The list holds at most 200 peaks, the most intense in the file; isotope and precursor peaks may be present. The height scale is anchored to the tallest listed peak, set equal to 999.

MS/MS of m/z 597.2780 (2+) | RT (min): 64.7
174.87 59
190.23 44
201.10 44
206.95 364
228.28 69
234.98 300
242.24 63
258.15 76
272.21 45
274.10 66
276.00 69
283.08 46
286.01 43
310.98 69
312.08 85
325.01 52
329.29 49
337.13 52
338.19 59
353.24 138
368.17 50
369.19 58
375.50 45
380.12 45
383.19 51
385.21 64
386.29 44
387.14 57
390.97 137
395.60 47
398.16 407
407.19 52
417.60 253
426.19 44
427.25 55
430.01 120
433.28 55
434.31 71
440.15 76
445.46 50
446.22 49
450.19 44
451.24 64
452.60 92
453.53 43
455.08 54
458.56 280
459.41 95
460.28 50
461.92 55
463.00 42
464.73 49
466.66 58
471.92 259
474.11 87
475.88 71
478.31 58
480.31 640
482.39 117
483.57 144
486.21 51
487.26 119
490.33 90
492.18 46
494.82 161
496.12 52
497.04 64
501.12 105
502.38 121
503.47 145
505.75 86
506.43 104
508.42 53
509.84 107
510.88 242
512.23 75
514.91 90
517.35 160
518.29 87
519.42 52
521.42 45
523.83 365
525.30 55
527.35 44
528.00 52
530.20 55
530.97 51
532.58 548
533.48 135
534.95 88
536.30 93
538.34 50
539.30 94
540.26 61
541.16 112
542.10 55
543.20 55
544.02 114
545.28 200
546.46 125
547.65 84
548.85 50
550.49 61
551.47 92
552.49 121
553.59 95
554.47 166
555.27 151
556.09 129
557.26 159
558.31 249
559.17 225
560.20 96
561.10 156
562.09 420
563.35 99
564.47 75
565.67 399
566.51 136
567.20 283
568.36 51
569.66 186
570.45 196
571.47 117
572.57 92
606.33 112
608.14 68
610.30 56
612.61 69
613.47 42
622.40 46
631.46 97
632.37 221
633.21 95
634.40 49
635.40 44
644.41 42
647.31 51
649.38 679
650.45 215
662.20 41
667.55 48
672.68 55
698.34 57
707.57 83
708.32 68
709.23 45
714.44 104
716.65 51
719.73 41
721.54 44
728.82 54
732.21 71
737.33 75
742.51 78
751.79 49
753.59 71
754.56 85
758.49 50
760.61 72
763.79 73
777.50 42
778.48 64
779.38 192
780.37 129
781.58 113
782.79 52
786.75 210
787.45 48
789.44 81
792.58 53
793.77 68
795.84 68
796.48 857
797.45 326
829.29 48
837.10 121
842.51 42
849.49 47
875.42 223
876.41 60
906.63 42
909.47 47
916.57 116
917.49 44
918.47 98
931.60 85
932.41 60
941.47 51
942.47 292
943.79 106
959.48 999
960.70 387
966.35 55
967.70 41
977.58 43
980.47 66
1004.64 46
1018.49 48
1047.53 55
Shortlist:
  AYYFSK[Carbamyl]DEK 80%
Peak assignments: 206.95 (a2); 234.98 (b2); 398.16 (b3); 480.31 (y7++); 545.28 (b4); 562.09 (y4 or y8++); 632.37 (b5); 633.21 (b5 isotope); 649.38 (y5); 650.45 (y5 isotope); 796.48 (y6); 797.45 (y6 isotope); 918.47 (b7); 959.48 (y7); 1047.53 (b8)

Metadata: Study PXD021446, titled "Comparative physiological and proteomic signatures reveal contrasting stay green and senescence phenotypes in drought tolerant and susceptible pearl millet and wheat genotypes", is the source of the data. The study covers Triticum aestivum and [Pennisetum] glaucum subsp. monodii. Sample conditions: extract: total protein, SDS-PAGE pre-fractionated, in-gel tryptic digest. For digestion, trypsin was used. Mass spectrometer: LTQ Orbitrap Elite. Fragmentation method: CID. Fragment masses are of low resolution, good to about 0.5 m/z.